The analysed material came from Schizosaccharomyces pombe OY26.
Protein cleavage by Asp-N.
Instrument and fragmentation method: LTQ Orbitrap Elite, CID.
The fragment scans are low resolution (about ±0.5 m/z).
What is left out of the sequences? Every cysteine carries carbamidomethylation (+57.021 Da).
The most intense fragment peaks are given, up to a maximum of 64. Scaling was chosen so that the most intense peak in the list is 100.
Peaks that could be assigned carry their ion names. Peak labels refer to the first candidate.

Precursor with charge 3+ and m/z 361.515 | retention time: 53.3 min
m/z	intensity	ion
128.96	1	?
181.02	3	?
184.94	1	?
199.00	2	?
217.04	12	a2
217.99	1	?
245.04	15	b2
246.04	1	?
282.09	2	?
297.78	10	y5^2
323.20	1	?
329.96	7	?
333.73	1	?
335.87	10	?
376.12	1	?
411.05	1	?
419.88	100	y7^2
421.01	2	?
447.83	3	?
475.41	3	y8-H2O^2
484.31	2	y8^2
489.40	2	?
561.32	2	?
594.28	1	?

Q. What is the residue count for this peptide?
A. Peptide length = 9 residues.

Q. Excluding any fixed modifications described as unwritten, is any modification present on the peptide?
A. None.

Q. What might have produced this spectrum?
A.
#1 DEMLSRGFK [secure]

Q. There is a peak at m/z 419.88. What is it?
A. m/z 419.88: y7^2, the last 7 residues (MLSRGFK), charge 2+.